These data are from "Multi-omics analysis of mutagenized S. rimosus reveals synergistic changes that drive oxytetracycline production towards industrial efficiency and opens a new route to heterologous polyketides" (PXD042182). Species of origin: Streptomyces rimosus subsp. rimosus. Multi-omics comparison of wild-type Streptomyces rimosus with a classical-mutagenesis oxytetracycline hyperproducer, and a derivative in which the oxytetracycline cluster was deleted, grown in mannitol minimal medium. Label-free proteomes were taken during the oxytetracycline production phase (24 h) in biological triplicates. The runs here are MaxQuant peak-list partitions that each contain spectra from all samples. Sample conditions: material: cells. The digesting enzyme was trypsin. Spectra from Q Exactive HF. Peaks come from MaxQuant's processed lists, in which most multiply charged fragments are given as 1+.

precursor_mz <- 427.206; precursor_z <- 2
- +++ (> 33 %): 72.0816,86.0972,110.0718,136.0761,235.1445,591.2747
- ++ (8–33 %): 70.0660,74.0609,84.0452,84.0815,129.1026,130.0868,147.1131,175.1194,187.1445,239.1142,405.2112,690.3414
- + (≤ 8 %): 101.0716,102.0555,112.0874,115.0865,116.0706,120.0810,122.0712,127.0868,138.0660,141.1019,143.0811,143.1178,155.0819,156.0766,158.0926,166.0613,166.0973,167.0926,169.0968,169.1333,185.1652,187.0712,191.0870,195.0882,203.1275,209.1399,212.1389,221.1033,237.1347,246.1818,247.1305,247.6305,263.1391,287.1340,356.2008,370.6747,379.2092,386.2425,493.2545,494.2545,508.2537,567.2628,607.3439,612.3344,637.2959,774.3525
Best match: YVGETER
Posterior probability: 0.85
Calculated monoisotopic mass: 852.3977 Da
Bond coverage: 4 of 6
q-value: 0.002
Protein: AAA ATPase forming ring-shaped complexes (arc, A0ABY3ZAC1)
Residues: 319-325
Precursor neutral mass: 852.397 Da
Residues whose order the peaks leave open: G3-E4, T5-E6
Explained peaks:
ion	m/z
y1	175.1194
y3	405.2112
y5	591.2747
y6	690.3414
b2	263.1391
y1-NH3	158.0926
y2-NH3	287.1340
a2	235.1445
int GE	187.0712
imm(V)	72.0816
imm(T)	74.0609
imm(E-H2O)	84.0452
imm(E)	102.0555
imm(R-NH3)	112.0874
imm(Y)	136.0761